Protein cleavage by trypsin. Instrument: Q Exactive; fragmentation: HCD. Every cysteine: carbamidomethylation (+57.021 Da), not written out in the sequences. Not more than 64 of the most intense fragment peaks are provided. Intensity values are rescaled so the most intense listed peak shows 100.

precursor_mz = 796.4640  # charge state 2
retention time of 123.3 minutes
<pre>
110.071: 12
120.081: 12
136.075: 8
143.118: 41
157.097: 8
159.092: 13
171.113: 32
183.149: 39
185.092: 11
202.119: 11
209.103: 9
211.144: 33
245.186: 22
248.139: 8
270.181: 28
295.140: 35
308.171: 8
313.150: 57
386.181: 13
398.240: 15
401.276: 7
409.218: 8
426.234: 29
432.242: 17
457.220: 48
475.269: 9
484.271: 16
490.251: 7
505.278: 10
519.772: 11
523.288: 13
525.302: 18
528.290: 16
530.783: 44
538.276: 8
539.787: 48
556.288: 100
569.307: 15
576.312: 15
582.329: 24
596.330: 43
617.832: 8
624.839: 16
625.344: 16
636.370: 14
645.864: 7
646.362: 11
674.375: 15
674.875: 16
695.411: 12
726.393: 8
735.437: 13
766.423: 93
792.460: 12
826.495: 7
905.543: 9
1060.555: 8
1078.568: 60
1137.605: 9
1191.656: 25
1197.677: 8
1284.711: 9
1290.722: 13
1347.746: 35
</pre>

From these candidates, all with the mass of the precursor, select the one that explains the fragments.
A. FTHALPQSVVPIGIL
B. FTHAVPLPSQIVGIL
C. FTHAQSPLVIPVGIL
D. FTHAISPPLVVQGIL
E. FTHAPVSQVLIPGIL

B
Matched b and y ion counts: 7 for A, 16 for B, 10 for C, 7 for D and 7 for E.

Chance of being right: 99%
What each peak is: 245.186 -> y2 | 401.276 -> y4 | 826.495 -> y8 | 386.181 -> b3 | 457.220 -> b4 | 556.288 -> b5 | 766.423 -> b7 | 432.242 -> b8(2+) | 1078.568 -> b10 | 539.787 -> b10(2+) | 1191.656 -> b11 | 596.330 -> b11(2+) | 1290.722 -> b12 | 645.864 -> b12(2+) | 1347.746 -> b13 | 674.375 -> b13(2+) | 538.276 -> b5-H2O | 1060.555 -> b10-H2O | 530.783 -> b10-H2O(2+) | 528.290 -> a5 | 143.118 -> int AV-CO | 157.097 -> int VG | 171.113 -> int AV | 183.149 -> int PL-CO | 185.092 -> int PS | 209.103 -> int HA | 211.144 -> int PL | 270.181 -> int IVG | 295.140 -> int PSQ-H2O | 308.171 -> int HAV | 313.150 -> int PSQ | 398.240 -> int QIVG | 409.218 -> int THAV | 426.234 -> int LPSQ | 523.288 -> int PLPSQ | 525.302 -> int PSQIV | 636.370 -> int PLPSQI | 110.071 -> Imm-H | 120.081 -> Imm-F | 646.362 -> b12(2+) isotope | 674.875 -> b13(2+) isotope